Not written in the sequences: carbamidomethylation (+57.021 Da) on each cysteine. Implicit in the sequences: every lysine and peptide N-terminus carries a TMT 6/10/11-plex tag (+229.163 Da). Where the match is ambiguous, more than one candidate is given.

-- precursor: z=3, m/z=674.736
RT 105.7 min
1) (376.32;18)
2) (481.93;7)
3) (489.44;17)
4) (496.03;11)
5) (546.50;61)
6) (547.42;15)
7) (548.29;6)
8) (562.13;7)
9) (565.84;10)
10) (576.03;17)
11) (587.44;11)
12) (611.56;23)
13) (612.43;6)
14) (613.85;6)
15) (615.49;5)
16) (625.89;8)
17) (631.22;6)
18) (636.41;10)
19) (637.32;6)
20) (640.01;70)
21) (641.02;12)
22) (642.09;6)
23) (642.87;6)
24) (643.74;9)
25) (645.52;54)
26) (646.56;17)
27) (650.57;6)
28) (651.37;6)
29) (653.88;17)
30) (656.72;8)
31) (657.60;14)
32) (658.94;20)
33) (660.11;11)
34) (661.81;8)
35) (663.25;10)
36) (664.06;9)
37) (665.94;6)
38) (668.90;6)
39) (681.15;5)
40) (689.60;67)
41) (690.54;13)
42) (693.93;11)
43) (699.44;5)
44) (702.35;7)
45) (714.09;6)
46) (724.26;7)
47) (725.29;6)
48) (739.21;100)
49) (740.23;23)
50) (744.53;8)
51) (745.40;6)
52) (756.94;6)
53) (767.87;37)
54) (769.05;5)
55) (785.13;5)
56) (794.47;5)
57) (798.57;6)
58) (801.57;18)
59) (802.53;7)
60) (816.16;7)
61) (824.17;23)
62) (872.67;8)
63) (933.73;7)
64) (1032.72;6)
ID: IGVHTGPVCAGVVGLK (very strong)
Modified residues: only the fixed ones
Calculated monoisotopic mass: 2021.1861 Da
Intensity explained: 65%
Backbone bonds with an ion: 11 of 15
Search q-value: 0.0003
Protein's organism: Homo sapiens
Measured neutral mass: 2021.186 Da
Annotation: {"376.32": "y1", "489.44": "y2", "496.03": "b8^2", "546.50": "y3", "547.42": "y3 isotope", "576.03": "b9^2", "611.56": "b10^2", "636.41": "b4", "640.01": "b11^2", "643.74": "y11^2", "645.52": "y4", "646.56": "y4 isotope", "689.60": "b12^2", "693.93": "y12^2", "739.21": "b13^2", "744.53": "y5", "767.87": "b14^2", "794.47": "b6", "801.57": "y6", "802.53": "y6 isotope", "824.17": "b15^2", "872.67": "y7", "1032.72": "y8"}

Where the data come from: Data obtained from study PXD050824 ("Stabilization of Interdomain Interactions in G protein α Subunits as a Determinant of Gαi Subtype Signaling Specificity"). Sample organism: Homo sapiens. The enzyme used for digestion was trypsin. Precursors were fragmented using CID; instrument: Orbitrap Fusion. Expect fragment mass errors of up to 0.5 m/z.